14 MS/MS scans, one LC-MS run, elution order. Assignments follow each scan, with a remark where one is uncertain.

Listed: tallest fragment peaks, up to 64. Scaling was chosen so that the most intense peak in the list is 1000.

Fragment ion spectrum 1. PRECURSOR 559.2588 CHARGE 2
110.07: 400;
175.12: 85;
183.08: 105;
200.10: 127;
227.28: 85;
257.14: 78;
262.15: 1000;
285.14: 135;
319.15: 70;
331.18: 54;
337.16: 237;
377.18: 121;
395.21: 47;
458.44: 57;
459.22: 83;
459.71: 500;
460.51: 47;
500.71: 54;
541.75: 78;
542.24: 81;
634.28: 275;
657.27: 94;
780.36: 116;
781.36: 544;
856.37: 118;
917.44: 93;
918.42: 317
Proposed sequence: AQHFQEN(deam)SR
Assignment confidence: 99%
Alternatives: -
Mods: deamidation on N7; Elemental formula: C46H68N16O17; Intensity explained: 84%; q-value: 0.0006; Neutral mass: 1116.503 Da; Residues whose order the peaks leave open: A1-Q2, Q5-E6
Fragment ions: y1 (175.12), y2 (262.15), y3 (377.18), y5 (634.28), y6 (781.36), y7 (918.42), y7^2+ (459.71), b2 (200.10), b3 (337.16), b7 (856.37), b2-NH3 (183.08), b3-H2O (319.15), internal HF-CO (257.14), internal HF (285.14), internal HFQE (542.24), imm(H) (110.07)

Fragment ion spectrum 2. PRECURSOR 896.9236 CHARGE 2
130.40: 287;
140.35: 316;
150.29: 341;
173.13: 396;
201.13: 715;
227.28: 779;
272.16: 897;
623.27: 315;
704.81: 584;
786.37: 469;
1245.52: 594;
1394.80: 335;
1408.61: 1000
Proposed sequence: TVAIYSEQDTGQMH(cam)R
Assignment confidence: 30%
Alternatives: TVAIYSEQDTGQM(cam)HR - 5%; something unlisted - 65%
Same sequence; the site is what is uncertain.
Neutral mass: 1791.833 Da
Fragment ions (first sequence): y6 (786.37), y10 (1245.52), y10^2+ (623.27), y11 (1408.61), y11^2+ (704.81), b2 (201.13), b3 (272.16), a2 (173.13)

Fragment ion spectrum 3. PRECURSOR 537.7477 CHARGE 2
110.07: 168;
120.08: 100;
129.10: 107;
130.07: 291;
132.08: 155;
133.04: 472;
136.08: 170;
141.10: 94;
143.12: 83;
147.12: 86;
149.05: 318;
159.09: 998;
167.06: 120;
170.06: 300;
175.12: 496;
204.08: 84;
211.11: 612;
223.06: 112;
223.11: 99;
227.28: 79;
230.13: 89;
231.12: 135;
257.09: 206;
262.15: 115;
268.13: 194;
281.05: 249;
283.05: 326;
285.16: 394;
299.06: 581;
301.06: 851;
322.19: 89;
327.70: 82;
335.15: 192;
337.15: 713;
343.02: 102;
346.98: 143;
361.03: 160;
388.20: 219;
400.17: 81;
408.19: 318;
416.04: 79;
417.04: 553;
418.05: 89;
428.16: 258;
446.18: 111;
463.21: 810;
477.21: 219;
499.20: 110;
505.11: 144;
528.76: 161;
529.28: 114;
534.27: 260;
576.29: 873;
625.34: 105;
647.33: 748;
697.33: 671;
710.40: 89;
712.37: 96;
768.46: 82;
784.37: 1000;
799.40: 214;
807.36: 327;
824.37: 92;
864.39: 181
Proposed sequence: IN(-nh3)GC(cam)AIQC(cam)R
Assignment confidence: 75%
Alternatives: something unlisted - 25%
Neutral mass: 1073.481 Da
Fragment ions: y1 (175.12), y2 (335.15), y3 (463.21), y4 (576.29), y5 (647.33), y6 (807.36), y7 (864.39), b2 (211.11), b3 (268.13), b4 (428.16), b5 (499.20), y3-NH3 (446.18), a4 (400.17), imm(C(cam)) (133.04)

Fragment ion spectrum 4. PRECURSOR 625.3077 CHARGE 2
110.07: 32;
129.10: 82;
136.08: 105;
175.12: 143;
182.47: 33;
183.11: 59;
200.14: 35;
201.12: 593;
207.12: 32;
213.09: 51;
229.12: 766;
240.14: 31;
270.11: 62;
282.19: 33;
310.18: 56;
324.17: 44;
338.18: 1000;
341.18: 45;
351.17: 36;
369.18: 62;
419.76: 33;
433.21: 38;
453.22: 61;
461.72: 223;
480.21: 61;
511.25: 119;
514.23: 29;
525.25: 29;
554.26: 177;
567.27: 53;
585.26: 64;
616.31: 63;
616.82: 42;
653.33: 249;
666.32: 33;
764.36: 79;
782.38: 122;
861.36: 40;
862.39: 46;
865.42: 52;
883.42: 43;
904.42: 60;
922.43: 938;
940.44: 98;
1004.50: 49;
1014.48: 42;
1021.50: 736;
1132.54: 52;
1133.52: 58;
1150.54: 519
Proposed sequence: not identified
Neutral mass: 1248.601 Da

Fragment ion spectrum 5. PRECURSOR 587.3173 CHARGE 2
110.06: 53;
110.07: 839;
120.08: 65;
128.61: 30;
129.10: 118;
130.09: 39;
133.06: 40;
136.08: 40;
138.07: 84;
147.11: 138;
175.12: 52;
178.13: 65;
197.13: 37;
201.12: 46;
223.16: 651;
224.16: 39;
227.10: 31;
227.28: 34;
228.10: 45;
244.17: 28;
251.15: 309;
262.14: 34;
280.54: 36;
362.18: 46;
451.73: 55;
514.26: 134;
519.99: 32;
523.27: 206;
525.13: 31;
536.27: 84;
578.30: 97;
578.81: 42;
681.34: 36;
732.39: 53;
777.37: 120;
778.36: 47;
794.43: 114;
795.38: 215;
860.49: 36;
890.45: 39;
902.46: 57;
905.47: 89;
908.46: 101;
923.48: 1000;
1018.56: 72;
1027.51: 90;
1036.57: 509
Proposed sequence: HIEIQVLGDK and a sodium ion in place of a proton (+21.982 Da), position not fixed by the fragments
Assignment confidence: 90%
Alternatives: -
Neutral mass: 1172.620 Da
Fragment ions: y1 (147.11), y6 (681.34), y7 (794.43), y8 (923.48), y9 (1036.57), b2 (251.15), b9 (1027.51), b9^2+ (514.26), y1-H2O (129.10), y1-NH3 (130.09), y5-NH3 (536.27), y8-H2O (905.47), y9-H2O (1018.56), b3-H2O (362.18), a2 (223.16), precursor-H2O^2+ (578.30), imm(H) (110.07)

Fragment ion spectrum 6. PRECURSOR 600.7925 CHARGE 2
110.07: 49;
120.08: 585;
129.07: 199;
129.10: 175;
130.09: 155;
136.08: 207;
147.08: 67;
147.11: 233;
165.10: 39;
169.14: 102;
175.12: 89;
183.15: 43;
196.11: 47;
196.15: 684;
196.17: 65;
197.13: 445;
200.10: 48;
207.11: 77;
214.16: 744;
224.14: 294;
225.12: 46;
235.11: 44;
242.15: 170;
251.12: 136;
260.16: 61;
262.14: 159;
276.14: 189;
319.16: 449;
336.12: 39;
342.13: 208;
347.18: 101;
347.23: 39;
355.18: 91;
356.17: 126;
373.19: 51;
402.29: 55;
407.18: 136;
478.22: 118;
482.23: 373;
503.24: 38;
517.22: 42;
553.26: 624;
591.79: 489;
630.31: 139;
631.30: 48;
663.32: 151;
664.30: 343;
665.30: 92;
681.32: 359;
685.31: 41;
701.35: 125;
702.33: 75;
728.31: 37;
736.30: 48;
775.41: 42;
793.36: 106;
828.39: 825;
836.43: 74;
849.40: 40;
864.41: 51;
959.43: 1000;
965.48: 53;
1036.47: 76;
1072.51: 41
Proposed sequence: QIMFQAYGDK
Assignment confidence: 99%
Alternatives: -
Mods: none; Elemental formula: C54H81N13O16S; Intensity explained: 75%; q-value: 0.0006; Neutral mass: 1199.570 Da; Peptide ends: one end was not made by the enzyme; Residues whose order the peaks leave open: none
Fragment ions: y1 (147.11), y2 (262.14), y3 (319.16), y4 (482.23), y5 (553.26), y6 (681.32), y7 (828.39), y8 (959.43), y9 (1072.51), b2 (242.15), b3 (373.19), y1-H2O (129.10), y1-NH3 (130.09), y6-H2O (663.32), y6-NH3 (664.30), b2-H2O (224.14), b2-NH3 (225.12), b3-H2O (355.18), b3-NH3 (356.17), b4-NH3 (503.24), b5-H2O (630.31), b5-NH3 (631.30), b6-H2O (701.35), b6-NH3 (702.33), b7-H2O (864.41), a2 (214.16), precursor-H2O^2+ (591.79), internal QA (200.10), internal AY-CO (207.11), internal AY (235.11), internal FQ (276.14), internal FQA (347.18), internal MFQ (407.18), internal MFQA (478.22), imm(F) (120.08), imm(Y) (136.08)

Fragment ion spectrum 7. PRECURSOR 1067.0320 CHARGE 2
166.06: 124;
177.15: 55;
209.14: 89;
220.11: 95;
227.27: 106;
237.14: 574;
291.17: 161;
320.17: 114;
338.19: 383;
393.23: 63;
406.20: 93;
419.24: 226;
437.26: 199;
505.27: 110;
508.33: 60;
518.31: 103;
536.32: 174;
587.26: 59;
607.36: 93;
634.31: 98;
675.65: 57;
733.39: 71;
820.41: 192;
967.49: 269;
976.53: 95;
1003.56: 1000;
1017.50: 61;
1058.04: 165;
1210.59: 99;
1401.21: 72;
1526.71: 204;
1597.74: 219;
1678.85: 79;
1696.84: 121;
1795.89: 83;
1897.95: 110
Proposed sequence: VHTVVASNN(deam)GSVFSVEVDGSK
Assignment confidence: 85%
Alternatives: VHTVVASN(deam)NGSVFSVEVDGSK - 15%
Same sequence; the site is what is uncertain.
Mods: deamidation on N9; Elemental formula: C91H145N25O34; Intensity explained: 65%; Neutral mass: 2132.049 Da; Residues whose order the peaks leave open: S7-N9, G10-V12, G19-K21
Fragment ions (first sequence): y3 (291.17), y4 (406.20), y5 (505.27), y6 (634.31), y7 (733.39), y8 (820.41), y9 (967.49), y12 (1210.59), y15 (1526.71), y16 (1597.74), y18 (1795.89), y20^2+ (1017.50), b2 (237.14), b3 (338.19), b4 (437.26), b5 (536.32), b6 (607.36), b3-H2O (320.17), b4-H2O (419.24), b5-H2O (518.31), a2 (209.14), a5 (508.33), precursor-H2O^2+ (1058.04)

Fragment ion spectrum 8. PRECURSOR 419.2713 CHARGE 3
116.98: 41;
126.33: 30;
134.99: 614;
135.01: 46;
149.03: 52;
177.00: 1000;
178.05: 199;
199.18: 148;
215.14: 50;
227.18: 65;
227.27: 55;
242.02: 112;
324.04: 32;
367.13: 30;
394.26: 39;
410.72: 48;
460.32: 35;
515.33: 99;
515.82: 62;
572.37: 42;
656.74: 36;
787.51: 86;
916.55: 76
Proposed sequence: LLLEDLVK(cam)KK
Assignment confidence: 20%
Alternatives: LLLEDLVKK(cam)K - 15%; something unlisted - 65%
Same sequence; the site is what is uncertain.
Neutral mass: 1254.792 Da
Fragment ions (first sequence): y3 (460.32), y6 (787.51), y6^2+ (394.26), y7 (916.55), y8^2+ (515.33), b2 (227.18), a2 (199.18)

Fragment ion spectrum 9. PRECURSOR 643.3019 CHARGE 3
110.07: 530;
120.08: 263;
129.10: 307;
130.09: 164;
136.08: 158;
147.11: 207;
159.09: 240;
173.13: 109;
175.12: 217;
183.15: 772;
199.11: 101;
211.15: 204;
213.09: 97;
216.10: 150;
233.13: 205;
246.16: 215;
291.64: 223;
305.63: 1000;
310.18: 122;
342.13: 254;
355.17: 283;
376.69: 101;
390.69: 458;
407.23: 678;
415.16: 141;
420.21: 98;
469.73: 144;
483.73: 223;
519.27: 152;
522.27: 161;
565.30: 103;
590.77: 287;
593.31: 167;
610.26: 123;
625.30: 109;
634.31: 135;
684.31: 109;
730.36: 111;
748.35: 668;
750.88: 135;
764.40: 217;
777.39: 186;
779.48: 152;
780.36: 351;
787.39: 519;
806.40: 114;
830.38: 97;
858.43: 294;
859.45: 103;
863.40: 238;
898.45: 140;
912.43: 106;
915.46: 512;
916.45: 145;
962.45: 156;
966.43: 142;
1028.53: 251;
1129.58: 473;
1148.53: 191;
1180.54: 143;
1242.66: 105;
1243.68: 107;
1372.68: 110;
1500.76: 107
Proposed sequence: H(cam)MFHVAWVDPEDPYK
Assignment confidence: 30%
Alternatives: HMFH(cam)VAWVDPEDPYK - 25%; HM(cam)FHVAWVDPEDPYK - 10%; (cam)-HMFHVAWVDPEDPYK - 5%; something unlisted - 30%
Same sequence; the site is what is uncertain.
Neutral mass: 1926.884 Da
Fragment ions (first sequence): y1 (147.11), y2 (310.18), y3 (407.23), y6 (748.35), y8 (962.45), y9 (1148.53), b4 (610.26), b4^2+ (305.63), b5^2+ (355.17), b6 (780.36), b6^2+ (390.69), b7 (966.43), b7^2+ (483.73), b9 (1180.54), b9^2+ (590.77), y1-H2O (129.10), y1-NH3 (130.09), internal DP (213.09), imm(H) (110.07), imm(F) (120.08), imm(Y) (136.08), imm(W) (159.09)

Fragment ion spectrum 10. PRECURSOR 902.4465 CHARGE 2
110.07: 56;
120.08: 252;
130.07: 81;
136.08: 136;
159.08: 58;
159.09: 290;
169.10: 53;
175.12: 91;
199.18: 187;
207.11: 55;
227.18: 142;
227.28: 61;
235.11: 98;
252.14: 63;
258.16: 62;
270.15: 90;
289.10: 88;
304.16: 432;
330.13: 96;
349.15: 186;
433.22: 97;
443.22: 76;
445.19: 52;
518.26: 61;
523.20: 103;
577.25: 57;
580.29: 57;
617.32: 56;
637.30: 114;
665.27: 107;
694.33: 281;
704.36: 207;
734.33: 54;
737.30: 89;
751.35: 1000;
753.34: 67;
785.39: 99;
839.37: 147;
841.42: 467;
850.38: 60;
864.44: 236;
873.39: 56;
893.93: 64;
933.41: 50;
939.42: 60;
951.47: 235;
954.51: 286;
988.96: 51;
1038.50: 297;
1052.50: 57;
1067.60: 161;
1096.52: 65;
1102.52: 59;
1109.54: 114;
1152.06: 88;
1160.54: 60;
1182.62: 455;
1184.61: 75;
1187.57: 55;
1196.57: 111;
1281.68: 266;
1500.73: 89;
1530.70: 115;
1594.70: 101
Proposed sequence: not identified
Neutral mass: 1802.878 Da

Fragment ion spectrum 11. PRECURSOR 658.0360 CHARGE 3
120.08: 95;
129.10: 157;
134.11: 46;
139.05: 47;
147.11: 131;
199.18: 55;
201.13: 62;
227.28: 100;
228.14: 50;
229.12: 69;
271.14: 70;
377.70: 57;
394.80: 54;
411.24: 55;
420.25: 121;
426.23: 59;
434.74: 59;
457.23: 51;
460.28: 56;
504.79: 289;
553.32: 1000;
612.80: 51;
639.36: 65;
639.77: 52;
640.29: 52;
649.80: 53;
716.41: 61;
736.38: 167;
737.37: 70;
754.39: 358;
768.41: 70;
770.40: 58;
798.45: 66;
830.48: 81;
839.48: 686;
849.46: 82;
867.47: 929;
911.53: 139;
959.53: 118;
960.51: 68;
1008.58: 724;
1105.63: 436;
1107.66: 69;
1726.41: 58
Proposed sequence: VEGRPGASLPPLD(-h2o)LQALEK
Assignment confidence: 35%
Alternatives: something unlisted - 65%
Neutral mass: 1971.086 Da
Fragment ions: y1 (147.11), y4 (460.28), y7 (798.45), y8 (911.53), y9 (1008.58), y9^2+ (504.79), y10 (1105.63), y10^2+ (553.32), b2 (229.12), b8 (754.39), b8^2+ (377.70), b9 (867.47), y1-H2O (129.10), b8-H2O (736.38), b8-NH3 (737.37), b9-H2O (849.46), a2 (201.13), a9 (839.48)

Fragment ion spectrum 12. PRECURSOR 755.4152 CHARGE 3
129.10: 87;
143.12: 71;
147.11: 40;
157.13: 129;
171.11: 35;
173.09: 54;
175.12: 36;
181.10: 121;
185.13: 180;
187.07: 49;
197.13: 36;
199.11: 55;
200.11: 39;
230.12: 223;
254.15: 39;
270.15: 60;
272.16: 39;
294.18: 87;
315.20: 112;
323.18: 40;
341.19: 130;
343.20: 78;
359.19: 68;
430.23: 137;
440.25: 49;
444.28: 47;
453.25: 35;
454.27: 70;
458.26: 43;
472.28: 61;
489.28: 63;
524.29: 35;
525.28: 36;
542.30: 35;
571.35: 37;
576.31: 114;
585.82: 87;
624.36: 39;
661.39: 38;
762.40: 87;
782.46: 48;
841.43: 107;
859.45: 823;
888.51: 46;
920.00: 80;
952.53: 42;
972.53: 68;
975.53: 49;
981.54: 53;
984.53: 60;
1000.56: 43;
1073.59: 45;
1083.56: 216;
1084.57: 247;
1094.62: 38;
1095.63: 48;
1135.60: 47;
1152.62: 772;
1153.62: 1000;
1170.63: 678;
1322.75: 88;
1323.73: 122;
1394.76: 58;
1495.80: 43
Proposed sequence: IASSIVAQT(-h2o)AGIPTLPWSGSGLR
Assignment confidence: 75%
Alternatives: something unlisted - 25%
Neutral mass: 2263.224 Da
Fragment ions: y1 (175.12), y5 (489.28), y6 (576.31), y7 (762.40), y8 (859.45), y8^2+ (430.23), y9 (972.53), y10 (1073.59), y11 (1170.63), y11^2+ (585.82), b2 (185.13), b3 (272.16), b4 (359.19), b5 (472.28), b6 (571.35), b11 (981.54), b12 (1094.62), y8-H2O (841.43), y11-H2O (1152.62), y14-NH3 (1394.76), b3-H2O (254.15), b4-H2O (341.19), b5-H2O (454.27), a2 (157.13), a5 (444.28), internal VA-CO (143.12), internal VA (171.11), internal PT-H2O (181.10), internal PT (199.11), internal AQ (200.11), b12 isotope (1095.63), y11-H2O isotope (1153.62)

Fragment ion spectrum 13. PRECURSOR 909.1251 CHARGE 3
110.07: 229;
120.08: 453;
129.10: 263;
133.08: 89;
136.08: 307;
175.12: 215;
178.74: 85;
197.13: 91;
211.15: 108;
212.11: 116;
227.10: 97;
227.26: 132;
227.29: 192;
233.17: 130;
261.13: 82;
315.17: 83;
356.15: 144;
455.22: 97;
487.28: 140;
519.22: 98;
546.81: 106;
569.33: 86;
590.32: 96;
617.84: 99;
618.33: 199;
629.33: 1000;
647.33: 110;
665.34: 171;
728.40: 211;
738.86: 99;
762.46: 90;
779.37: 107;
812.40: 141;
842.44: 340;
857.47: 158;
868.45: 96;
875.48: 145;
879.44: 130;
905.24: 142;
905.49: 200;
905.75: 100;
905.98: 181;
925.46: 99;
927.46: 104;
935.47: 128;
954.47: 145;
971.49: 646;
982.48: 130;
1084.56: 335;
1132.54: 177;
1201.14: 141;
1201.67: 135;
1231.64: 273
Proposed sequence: EKPYFPIPEEYTFIQ(deam)NVPLEDR
Assignment confidence: 85%
Alternatives: something unlisted - 15%
Mods: deamidation on Q15; Elemental formula: C128H185N27O39; Intensity explained: 60%; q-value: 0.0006; Neutral mass: 2724.353 Da; Residues whose order the peaks leave open: E1-F5, P8-T12, P18-D21
Fragment ions: y1 (175.12), y5 (629.33), y5^2+ (315.17), y6 (728.40), y7 (842.44), y8 (971.49), y9 (1084.56), y10 (1231.64), y16^2+ (982.48), b5 (665.34), b7 (875.48), y8-NH3 (954.47), b5-H2O (647.33), b7-H2O (857.47), b12-H2O^2+ (738.86), b13-H2O^2+ (812.40), internal VP (197.13), internal PI (211.15), internal PE (227.10), internal PY (261.13), internal PEE (356.15), internal PYFPI (618.33), imm(F) (120.08), imm(Y) (136.08)

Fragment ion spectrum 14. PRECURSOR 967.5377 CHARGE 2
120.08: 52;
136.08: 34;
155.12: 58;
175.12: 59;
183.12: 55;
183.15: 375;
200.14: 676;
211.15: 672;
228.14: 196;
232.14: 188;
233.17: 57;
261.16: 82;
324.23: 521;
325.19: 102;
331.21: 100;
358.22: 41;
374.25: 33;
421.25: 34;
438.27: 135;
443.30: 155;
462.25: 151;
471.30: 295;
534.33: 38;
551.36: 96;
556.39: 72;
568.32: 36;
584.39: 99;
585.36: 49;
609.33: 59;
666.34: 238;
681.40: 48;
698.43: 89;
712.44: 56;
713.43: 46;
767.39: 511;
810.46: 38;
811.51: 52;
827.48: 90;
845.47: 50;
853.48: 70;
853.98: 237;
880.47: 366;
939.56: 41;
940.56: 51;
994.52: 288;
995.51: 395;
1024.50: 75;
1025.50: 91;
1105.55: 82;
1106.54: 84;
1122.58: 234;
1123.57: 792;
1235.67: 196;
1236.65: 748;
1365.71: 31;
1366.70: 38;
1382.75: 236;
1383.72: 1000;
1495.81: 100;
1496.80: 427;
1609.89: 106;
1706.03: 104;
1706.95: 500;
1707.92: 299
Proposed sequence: NIPLLFLQN(deam)ITGFMVGR
Assignment confidence: 50%
Alternatives: NIPLLFLQ(deam)NITGFMVGR - 50%
Same sequence; the site is what is uncertain.
Neutral mass: 1933.061 Da
Fragment ions (first sequence): y1 (175.12), y2 (232.14), y3 (331.21), y4 (462.25), y5 (609.33), y6 (666.34), y7 (767.39), y8 (880.47), y9 (995.51), y10 (1123.57), y11 (1236.65), y12 (1383.72), y13 (1496.80), y14 (1609.89), y15 (1706.95), y15^2+ (853.98), b2 (228.14), b3 (325.19), b4 (438.27), b5 (551.36), b6 (698.43), b7 (811.51), b8 (939.56), y10-H2O (1105.55), y10-NH3 (1106.54), y12-H2O (1365.71), y12-NH3 (1366.70), y15-NH3^2+ (845.47), b4-NH3 (421.25), b5-NH3 (534.33), b6-NH3 (681.40), a2 (200.14), internal IP-CO (183.15), internal IP (211.15), internal LF-CO (233.17), internal LF (261.16), internal IPL (324.23), internal LLF (374.25), internal PLLF (471.30), internal PLLFL (584.39), internal PLLFLQ (712.44), imm(F) (120.08)

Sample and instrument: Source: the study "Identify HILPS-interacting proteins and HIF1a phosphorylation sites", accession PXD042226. The sample originates from Homo sapiens. Conditions of this sample: material: RNA pull-down eluate; treatment: bait: biotinylated antisense HILPS RNA (control). For digestion, trypsin was used. The measurements used Q Exactive as the mass spectrometer and HCD for fragmentation.